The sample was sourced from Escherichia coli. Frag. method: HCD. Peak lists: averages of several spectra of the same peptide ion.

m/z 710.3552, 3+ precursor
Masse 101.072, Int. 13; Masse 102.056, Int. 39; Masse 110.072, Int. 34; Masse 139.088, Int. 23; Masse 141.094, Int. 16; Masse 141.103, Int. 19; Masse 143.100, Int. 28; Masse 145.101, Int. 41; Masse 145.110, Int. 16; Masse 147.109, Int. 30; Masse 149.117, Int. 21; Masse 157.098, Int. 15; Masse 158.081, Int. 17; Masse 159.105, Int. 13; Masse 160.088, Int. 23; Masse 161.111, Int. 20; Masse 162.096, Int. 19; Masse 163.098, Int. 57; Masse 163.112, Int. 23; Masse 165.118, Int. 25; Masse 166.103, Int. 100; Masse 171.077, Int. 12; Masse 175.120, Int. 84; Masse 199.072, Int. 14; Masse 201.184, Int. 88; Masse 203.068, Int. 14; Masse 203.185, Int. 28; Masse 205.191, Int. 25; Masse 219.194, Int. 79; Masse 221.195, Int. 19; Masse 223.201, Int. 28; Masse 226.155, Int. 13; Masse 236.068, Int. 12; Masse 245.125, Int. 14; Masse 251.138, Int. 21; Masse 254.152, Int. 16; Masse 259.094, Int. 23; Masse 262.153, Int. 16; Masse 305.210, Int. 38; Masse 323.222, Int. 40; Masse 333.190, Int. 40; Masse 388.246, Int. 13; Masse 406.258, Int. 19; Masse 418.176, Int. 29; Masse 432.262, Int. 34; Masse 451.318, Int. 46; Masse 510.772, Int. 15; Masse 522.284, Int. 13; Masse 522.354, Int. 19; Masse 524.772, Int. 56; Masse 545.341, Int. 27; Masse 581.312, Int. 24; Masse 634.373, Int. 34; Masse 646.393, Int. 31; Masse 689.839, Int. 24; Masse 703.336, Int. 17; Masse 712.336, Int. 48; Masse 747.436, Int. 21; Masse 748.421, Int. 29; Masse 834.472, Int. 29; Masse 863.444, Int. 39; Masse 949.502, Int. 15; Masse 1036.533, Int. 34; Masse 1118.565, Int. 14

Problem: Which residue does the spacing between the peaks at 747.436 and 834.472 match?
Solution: They sit 87.036 apart, and that matches serine (S) (residue mass 87.032).

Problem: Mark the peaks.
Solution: 175.12 is y1 | 262.15 is y2 | 333.19 is y3 | 432.26 is y4 | 545.34 is y5 | 646.39 is y6 | 747.44 is y7 | 834.47 is y8 | 949.50 is y9 | 1036.53 is y10 | 406.26 is b1 | 634.37 is b3 | 748.42 is b4 | 863.44 is b5 | 245.13 is y2-NH3 | 102.06 is imm E | 305.21 is whole tag

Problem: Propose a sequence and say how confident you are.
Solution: (itraq8)-TDLNDTESDSTTLVASR
Match confidence: 99%

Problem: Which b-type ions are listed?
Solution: b1, b3, b4 and b5.

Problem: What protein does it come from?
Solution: Translocation and assembly module subunit TamA (tamA, P0ADE4), residues 337 to 353.

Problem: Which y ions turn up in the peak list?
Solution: y1, y2, y3, y4, y5, y6, y7, y8, y9 and y10.